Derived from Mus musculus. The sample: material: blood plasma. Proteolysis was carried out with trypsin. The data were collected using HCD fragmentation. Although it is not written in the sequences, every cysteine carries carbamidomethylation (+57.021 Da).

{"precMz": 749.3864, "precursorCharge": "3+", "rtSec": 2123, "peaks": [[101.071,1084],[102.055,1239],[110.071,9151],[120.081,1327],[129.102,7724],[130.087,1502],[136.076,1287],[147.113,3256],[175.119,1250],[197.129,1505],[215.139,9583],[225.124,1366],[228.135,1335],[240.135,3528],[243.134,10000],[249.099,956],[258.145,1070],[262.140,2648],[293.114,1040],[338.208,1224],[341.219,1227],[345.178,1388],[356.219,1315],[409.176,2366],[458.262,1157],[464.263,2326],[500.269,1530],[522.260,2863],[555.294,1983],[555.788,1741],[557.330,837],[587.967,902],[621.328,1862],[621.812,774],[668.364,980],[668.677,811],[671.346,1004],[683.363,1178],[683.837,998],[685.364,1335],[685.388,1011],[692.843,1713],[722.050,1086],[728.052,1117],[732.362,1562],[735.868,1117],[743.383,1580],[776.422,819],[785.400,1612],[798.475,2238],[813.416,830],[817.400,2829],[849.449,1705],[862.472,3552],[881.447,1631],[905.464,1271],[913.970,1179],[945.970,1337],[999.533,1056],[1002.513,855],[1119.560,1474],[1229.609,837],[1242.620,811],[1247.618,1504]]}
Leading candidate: ELIEKYEVDQHIQVLM(ox)DK
Assignment confidence: near certain, 99%
Monoisotopic mass: 2245.1300 Da
Observed mass: 2245.137 Da
Annotation: 101.07: Q immonium, 102.06: a1, 110.07: H immonium, 129.10: y1-H2O, 130.09: y1-NH3, 136.08: Y immonium, 147.11: y1, 215.14: a2, 225.12: b2-H2O, 228.14: internal QV, 240.14: internal EK-H2O, 243.13: b2, 258.15: internal EK, 262.14: y2, 293.11: internal YE, 338.21: b3-H2O, 341.22: internal IQV, 345.18: y3-CH4SO, 356.22: b3, 409.18: y3, 458.26: y4-CH4SO, 500.27: y8++, 522.26: y4, 555.29: y9-H2O++, 555.79: y9-NH3++, 557.33: y5-CH4SO, 621.33: y5, 621.81: y10++, 668.68: y16+++, 671.35: y11++, 683.84: b11-H2O++, 685.39: y6-CH4SO, 692.84: b11++, 728.05: prec-CH4SO+++, 732.36: y6-NH3, 735.87: y12++, 743.38: prec-H2O+++, 776.42: b6, 785.40: y13-CH4SO++, 798.48: y7-CH4SO, 813.42: b13++, 817.40: y13++, 849.45: y14-CH4SO++, 862.47: y7, 881.45: y14++, 905.46: b7, 913.97: y15-CH4SO++, 945.97: y15++, 999.53: y8, 1002.51: y16++, 1119.56: b9, 1229.61: b10-H2O, 1242.62: y10, 1247.62: b10